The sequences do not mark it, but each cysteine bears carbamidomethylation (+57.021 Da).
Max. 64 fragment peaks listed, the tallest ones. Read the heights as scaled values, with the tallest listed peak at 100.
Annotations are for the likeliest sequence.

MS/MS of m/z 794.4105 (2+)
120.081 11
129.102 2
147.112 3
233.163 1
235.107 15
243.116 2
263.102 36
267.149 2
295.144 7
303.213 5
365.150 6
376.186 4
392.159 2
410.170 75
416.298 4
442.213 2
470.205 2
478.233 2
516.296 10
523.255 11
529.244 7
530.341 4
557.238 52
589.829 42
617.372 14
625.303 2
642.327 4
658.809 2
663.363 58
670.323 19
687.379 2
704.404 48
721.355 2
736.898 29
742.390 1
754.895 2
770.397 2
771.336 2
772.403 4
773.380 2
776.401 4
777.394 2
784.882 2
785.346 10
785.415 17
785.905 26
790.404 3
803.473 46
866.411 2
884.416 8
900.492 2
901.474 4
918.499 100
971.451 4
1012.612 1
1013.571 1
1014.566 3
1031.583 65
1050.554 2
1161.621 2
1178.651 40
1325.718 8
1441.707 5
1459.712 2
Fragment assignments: 918.499 -> y8, 410.170 -> b3, 1031.583 -> y9, 663.363 -> y11++, 557.238 -> b4, 704.404 -> y6, 803.473 -> y7, 589.829 -> y10++, 1178.651 -> y10, 263.102 -> b2, 736.898 -> y12++, 785.905 -> prec-NH3++, 670.323 -> b5, 235.107 -> a2, 617.372 -> y5, 120.081 -> imm F, 523.255 -> int. FFID, 785.346 -> b6, 516.296 -> y9++, 1325.718 -> y11, 884.416 -> b7, 529.244 -> a4, 295.144 -> int. FF, 1441.707 -> b12, 303.213 -> y2, 376.186 -> int. FID, 642.327 -> a5, 416.298 -> y3, 901.474 -> y8-NH3, 530.341 -> y4, 971.451 -> b8, 147.112 -> y1, 1014.566 -> y9-NH3, 721.355 -> b12++, 267.149 -> int. FF-CO, 129.102 -> y1-H2O, 687.379 -> y6-NH3, 900.492 -> y8-H2O, 442.213 -> int. FFF, 392.159 -> b3-H2O, 1161.621 -> y10-NH3, 866.411 -> b7-H2O, 1013.571 -> y9-H2O
Candidate: DFFFIDVSSNLRK (confidence 99%)
Modifications: none; Error: -1.8 ppm; Cleavages seen: 12 of 12

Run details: Sample details: run type: standard. For these spectra the fragmentation method was HCD. Sample: chemically synthesised peptides.